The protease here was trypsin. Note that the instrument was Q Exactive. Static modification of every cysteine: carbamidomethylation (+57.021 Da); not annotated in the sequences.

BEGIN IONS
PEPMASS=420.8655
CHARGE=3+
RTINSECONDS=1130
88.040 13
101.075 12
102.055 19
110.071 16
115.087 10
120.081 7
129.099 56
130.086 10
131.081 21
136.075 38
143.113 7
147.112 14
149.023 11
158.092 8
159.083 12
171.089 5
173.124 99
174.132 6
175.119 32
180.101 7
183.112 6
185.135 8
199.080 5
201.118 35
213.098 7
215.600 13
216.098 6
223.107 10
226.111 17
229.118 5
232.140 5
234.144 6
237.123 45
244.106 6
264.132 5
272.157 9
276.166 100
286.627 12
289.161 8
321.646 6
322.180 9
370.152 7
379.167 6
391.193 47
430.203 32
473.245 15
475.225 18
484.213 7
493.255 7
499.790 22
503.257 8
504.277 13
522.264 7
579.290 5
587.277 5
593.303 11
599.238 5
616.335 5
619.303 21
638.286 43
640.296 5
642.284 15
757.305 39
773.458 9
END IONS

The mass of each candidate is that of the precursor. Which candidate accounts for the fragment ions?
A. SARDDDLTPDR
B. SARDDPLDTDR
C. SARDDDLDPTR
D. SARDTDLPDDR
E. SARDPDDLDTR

Best fit: E
Matched b and y ions per candidate: 4 for A, 8 for B, 5 for C, 4 for D and 12 for E.

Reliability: 99%
Labelled peaks:
- imm. D, 88.040
- a2, 131.081
- b3²⁺, 158.092
- y1, 175.119
- b5²⁺, 264.132
- y2, 276.166
- b6²⁺, 321.646
- b7-H2O²⁺, 370.152
- y3, 391.193
- b4, 430.203
- b9-H2O²⁺, 484.213
- y4, 504.277
- y10²⁺, 587.277
- y5, 619.303
- b6, 642.284
- b7, 757.305